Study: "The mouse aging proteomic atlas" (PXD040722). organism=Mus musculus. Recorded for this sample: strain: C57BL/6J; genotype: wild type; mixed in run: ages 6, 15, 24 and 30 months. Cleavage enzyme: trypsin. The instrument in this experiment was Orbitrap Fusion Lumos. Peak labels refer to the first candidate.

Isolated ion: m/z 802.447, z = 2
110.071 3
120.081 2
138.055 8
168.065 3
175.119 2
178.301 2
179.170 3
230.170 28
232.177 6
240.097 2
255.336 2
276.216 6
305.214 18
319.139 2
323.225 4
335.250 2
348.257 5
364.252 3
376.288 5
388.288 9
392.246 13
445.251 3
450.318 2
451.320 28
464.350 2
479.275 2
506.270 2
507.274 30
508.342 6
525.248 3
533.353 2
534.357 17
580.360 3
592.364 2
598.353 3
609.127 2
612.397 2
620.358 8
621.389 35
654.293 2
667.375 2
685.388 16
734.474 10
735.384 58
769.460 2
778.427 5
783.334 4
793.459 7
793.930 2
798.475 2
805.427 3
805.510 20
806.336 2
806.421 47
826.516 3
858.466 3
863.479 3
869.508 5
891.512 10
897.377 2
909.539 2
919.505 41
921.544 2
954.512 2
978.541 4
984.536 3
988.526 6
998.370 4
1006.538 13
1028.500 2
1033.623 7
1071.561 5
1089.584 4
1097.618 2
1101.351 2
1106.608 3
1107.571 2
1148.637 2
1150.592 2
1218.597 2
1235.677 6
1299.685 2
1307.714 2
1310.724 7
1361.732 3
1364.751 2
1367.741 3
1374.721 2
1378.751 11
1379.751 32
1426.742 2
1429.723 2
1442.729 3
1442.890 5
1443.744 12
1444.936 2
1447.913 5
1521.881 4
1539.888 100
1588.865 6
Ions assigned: 305.21 = cleaved tag | 364.25 = a1+ | 392.25 = b1+ | 451.32 = y1+ | 479.28 = a2+ | 507.27 = b2+ | 534.36 = y2-CH4SO+ | 592.36 = a3+ | 598.35 = y2+ | 620.36 = b3+ | 621.39 = y3-CH4SO+ | 667.38 = y3-H2O+ | 685.39 = y3+ | 734.47 = y4-CH4SO+ | 735.38 = b4+ | 778.43 = a5+ | 793.93 = precursor-NH3++ | 798.48 = y4+ | 805.51 = y5-CH4SO+ | 806.42 = b5+ | 869.51 = y5+ | 891.51 = a6+ | 919.51 = b6+ | 978.54 = a7+ | 984.54 = y6+ | 988.53 = b7-H2O+ | 1006.54 = b7+ | 1033.62 = y7-CH4SO+ | 1097.62 = y7+
Leading candidate: [TMTpro]-SDLDAISM[Oxidation]K[TMTpro] 0.99
Modified residues: a TMTpro tag on the N-terminus, oxidation on M8 and a TMTpro tag on K9
Intensity explained: 51%
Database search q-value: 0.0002
Source protein: Microtubule-actin cross-linking factor 1, isoforms 1/2/3/4 (Macf1, Q9QXZ0)
Protein positions: 1106-1114
Species: Mus musculus
Order taken from the database: none